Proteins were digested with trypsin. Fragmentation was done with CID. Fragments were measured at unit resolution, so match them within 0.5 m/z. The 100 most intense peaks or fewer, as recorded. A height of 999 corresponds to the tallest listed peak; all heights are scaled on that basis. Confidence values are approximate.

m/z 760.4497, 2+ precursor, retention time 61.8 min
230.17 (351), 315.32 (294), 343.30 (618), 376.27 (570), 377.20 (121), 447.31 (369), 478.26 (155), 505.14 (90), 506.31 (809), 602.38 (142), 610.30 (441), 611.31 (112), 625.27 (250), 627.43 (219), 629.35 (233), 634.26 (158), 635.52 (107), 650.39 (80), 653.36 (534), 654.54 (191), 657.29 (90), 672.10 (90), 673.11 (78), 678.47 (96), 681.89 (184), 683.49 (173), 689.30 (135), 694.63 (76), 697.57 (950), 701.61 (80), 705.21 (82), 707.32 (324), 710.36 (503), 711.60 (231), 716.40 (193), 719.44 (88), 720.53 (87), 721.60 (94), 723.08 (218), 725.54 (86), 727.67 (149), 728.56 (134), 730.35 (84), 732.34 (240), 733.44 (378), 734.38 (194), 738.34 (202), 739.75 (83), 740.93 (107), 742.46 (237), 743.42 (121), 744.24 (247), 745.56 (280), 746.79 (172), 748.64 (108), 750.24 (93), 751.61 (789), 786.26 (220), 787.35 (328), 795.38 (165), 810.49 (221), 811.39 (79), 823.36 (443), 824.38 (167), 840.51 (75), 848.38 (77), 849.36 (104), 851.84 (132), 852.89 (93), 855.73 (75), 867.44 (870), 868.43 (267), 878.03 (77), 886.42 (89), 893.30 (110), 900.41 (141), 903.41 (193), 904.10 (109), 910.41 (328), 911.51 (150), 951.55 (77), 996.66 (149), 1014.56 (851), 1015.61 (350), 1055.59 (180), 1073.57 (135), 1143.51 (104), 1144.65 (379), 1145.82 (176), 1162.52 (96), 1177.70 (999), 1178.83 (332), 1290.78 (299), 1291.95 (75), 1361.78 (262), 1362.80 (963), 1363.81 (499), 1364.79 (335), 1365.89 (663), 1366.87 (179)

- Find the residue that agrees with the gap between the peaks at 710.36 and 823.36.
  Gap: 113.00 | Match: leucine or isoleucine (L/I) | Residue mass: 113.08

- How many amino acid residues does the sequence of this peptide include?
  A total of 9 residues.

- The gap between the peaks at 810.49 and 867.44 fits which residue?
  The interval measures 56.95 and matches glycine (G), residue mass 57.02.

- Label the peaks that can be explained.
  [(376.27, "y1 +K[TMT6plex]"), (447.31, "y2 +A"), (610.30, "y3 +Y"), (697.57, "y4 +S"), (810.49, "y5 +L"), (867.44, "y6 +G"), (1014.56, "y7 +F"), (1177.70, "y8 +Y"), (343.30, "b1 +[TMT6plex]-L"), (506.31, "b2 +Y"), (653.36, "b3 +F"), (710.36, "b4 +G"), (823.36, "b5 +L"), (910.41, "b6 +S"), (1073.57, "b7 +Y"), (1144.65, "b8 +A"), (1055.59, "b7-H2O"), (315.32, "a1"), (478.26, "a2"), (751.61, "precursor-H2O++"), (377.20, "y1 isotope"), (611.31, "y3 isotope"), (654.54, "b3 isotope"), (811.39, "y5 isotope"), (824.38, "b5 isotope"), (868.43, "y6 isotope"), (911.51, "b6 isotope"), (1015.61, "y7 isotope"), (1145.82, "b8 isotope"), (1178.83, "y8 isotope")]

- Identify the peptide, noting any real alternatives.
  * [TMT6plex]-LYFGLSYAK[TMT6plex]	99%

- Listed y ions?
  y1, y2, y3, y4, y5, y6, y7 and y8.

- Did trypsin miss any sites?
  Missed sites: 0.

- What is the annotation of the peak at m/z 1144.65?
  m/z 1144.65 is b8: the first 8 residues (LYFGLSYA), charge 1+.